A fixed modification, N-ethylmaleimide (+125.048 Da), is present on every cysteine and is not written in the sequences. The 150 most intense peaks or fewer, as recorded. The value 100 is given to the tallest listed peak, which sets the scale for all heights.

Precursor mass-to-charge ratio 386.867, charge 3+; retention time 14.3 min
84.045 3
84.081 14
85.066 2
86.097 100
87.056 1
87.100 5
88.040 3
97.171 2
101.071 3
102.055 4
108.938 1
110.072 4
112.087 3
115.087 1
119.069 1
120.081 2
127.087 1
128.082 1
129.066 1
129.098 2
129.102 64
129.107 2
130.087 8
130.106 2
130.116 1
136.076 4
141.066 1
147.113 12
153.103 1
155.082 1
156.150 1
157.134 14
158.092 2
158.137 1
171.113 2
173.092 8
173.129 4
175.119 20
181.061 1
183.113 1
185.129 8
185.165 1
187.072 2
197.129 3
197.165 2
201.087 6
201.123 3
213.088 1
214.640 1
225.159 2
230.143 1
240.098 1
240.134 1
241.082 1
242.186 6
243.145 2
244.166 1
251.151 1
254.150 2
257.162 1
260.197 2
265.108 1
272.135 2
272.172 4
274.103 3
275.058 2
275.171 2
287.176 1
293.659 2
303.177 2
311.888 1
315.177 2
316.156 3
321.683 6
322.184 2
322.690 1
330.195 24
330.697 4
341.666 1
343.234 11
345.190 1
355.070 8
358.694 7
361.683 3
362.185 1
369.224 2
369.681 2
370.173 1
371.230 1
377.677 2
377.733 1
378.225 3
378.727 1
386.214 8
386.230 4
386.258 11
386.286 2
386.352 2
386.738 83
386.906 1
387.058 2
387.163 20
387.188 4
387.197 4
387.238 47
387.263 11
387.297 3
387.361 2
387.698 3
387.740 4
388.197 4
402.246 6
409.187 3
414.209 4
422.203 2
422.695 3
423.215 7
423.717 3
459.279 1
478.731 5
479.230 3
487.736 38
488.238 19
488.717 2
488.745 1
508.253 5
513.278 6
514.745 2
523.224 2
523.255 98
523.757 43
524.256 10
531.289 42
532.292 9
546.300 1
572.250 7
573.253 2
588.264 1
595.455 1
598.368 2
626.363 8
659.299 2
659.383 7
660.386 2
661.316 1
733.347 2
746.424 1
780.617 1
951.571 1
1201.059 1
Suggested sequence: IAEEQERQR
Certainty: 0.99
PTMs: none
Molecular formula: C46H79N17O18
Matched intensity: 41%
Backbone bonds with an ion: 7 of 8
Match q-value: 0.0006
Precursor neutral mass: 1157.579 Da
Order not shown by the fragments: Q5-E6
Matched peaks: 175.119 y1, 303.177 y2, 459.279 y3, 230.143 y3 2+, 358.694 y5 2+, 423.215 y6 2+, 487.736 y7 2+, 523.255 y8 2+, 185.129 b2, 158.092 y1-NH3, 414.209 y6-H2O 2+, 478.731 y7-H2O 2+, 514.745 y8-NH3 2+, 157.134 a2, 173.092 internal-AE-CO, 201.087 internal-AE, 84.045 Imm-E-H2O, 86.097 Imm-L/I, 101.071 Imm-Q, 102.055 Imm-E, 112.087 Imm-R-NH3, 87.100 Imm-L/I isotope, 158.137 a2 isotope, 423.717 y6 2+ isotope, 479.230 y7-H2O 2+ isotope, 488.238 y7 2+ isotope, 523.757 y8 2+ isotope, 524.256 y8 2+ 2nd isotope

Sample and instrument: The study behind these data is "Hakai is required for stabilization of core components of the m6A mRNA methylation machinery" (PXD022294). Material from Drosophila melanogaster was analysed. The sample: strain: S2R+; material: cells; genotype: control knockdown (lacZ dsRNA). Proteins were cut into peptides with trypsin. Fragmentation by HCD; spectra measured on Q Exactive Plus.